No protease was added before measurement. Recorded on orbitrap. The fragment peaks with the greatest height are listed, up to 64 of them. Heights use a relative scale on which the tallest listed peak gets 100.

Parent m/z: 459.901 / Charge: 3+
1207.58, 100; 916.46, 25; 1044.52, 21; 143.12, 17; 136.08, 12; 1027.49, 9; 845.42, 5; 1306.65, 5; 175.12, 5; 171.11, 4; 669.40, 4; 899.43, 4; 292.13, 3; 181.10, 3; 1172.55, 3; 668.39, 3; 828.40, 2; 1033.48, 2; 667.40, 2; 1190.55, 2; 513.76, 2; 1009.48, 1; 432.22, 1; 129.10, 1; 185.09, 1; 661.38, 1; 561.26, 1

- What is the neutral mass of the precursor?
  Neutral mass: 1376.681 Da; formula: (m/z − 1.00728) × 3.

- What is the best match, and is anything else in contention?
  AVYQAGAREGAER
Probability: 99%
Not ruled out: n/a

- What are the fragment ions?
  immonium Y	136.08
a(2)	143.12
b(2)	171.11
y(1)	175.12
int. YQ	292.13
y(4)	432.22
y(10)-H2O²⁺	513.76
y(5)	561.26
y(8)-NH3	828.40
y(8)	845.42
y(9)-NH3	899.43
y(9)	916.46
y(10)-NH3	1027.49
y(10)	1044.52
y(11)-NH3	1190.55
y(11)	1207.58
y(12)	1306.65